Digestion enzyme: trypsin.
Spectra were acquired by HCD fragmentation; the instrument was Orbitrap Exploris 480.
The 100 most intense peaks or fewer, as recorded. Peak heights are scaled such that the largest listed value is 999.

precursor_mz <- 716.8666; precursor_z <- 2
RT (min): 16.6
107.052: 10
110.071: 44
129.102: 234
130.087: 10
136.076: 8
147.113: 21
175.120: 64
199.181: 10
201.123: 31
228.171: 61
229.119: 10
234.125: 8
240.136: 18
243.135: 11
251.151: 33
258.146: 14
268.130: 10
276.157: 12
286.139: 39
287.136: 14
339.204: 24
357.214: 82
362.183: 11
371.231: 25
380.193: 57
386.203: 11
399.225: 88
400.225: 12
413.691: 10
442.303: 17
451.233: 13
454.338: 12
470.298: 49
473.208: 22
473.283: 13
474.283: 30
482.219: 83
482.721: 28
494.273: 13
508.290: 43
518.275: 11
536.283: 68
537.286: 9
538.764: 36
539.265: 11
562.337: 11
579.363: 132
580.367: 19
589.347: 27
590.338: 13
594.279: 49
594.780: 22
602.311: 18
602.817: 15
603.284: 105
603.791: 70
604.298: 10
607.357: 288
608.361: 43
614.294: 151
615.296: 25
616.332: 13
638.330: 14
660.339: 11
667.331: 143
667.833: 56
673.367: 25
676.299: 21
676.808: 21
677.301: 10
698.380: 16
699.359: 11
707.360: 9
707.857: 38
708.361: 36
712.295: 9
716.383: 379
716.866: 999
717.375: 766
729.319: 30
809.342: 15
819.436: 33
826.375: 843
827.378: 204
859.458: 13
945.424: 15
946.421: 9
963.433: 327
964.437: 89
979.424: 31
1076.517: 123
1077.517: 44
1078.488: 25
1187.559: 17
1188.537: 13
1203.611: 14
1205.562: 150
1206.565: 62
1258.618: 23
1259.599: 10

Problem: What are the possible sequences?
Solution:
1. VKELHPDYFER [0.99]

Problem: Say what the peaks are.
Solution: 716.866 = precursor++ | 826.375 = y6 | 963.433 = y7 | 607.357 = b5 | 827.378 = y6 isotope | 614.294 = y4 | 1205.562 = y9 | 667.331 = y10++ | 579.363 = a5 | 1076.517 = y8 | 603.284 = y9++ | 964.437 = y7 isotope | 482.219 = y7++ | 357.214 = b3 | 603.791 = y9++ isotope | 175.120 = y1 | 1206.565 = y9 isotope | 228.171 = b2 | 380.193 = internal ELH | 667.833 = y10++ isotope | 470.298 = b4 | 594.279 = y9-H2O++ | 1077.517 = y8 isotope | 110.071 = Imm-H | 608.361 = b5 isotope | 508.290 = internal KELH | 707.857 = precursor-H2O++ | 538.764 = y8++ | 708.361 = precursor-H2O++ isotope | 251.151 = internal LH | 819.436 = b7 | 729.319 = y5 | 482.721 = y7++ isotope | 589.347 = b5-H2O | 615.296 = y4 isotope | 371.231 = internal KEL | 339.204 = b3-H2O | 1258.618 = b10 | 594.780 = y9-H2O++ isotope | 580.367 = a5 isotope | 240.136 = internal KE-H2O | 442.303 = a4 | 1187.559 = y9-H2O | 809.342 = y6-NH3 | 945.424 = y7-H2O | 287.136 = y2-NH3 | 258.146 = internal KE | 1188.537 = y9-NH3 | 451.233 = y3 | 539.265 = y8++ isotope | 243.135 = internal EL | 362.183 = internal ELH-H2O | 413.691 = y6++ | 604.298 = y9++ 2nd isotope | 946.421 = y7-H2O isotope | 712.295 = y5-NH3 | 136.076 = Imm-Y

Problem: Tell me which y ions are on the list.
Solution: y1, y3, y4, y5, y6, y7, y8, y9 and y10.

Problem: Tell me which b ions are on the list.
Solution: b2, b3, b4, b5, b7 and b10.

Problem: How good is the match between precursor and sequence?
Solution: m/z (calc) = 716.8646; error = +2.8 ppm.

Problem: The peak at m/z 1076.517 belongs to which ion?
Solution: m/z 1076.517 is y8: the last 8 residues (LHPDYFER), charge 1+.